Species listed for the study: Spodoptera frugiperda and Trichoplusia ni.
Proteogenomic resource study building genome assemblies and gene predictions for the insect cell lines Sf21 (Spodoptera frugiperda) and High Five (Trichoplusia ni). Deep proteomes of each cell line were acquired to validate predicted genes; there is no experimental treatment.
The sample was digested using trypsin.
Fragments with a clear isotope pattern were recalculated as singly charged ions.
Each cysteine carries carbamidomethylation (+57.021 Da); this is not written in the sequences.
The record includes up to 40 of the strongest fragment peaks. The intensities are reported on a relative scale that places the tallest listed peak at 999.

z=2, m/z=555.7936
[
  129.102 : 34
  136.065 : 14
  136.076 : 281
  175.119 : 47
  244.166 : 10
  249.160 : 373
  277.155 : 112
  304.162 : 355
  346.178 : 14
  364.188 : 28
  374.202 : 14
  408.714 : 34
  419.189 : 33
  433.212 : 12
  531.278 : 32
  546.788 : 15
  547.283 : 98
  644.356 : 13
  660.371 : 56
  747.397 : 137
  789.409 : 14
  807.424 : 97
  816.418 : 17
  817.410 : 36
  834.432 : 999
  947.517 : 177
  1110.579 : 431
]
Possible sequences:
* YLSSLKDER 99%
Formula: C48H79N13O17; Share of listed intensity explained: 97%; Backbone bonds with an ion: 8 of 8; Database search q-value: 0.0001; Protein: phosphogluconate dehydrogenase (NADP(+)-dependent, decarboxylating) (L7QVN5); Position in protein: 93-101; Species: Trichoplusia ni
Annotated peaks:
immonium Y 136.08
y1+ 175.12
a2+ 249.16
b2+ 277.16
y2+ 304.16
b3-H2O+ 346.18
b3+ 364.19
y6++ 374.20
y7-H2O++ 408.71
y3+ 419.19
b4-H2O+ 433.21
precursor-H2O++ 546.79
y4+ 547.28
y5+ 660.37
y6+ 747.40
b7-H2O+ 789.41
b7+ 807.42
y7-H2O+ 816.42
y7-NH3+ 817.41
y7+ 834.43
y8+ 947.52
precursor+ 1110.58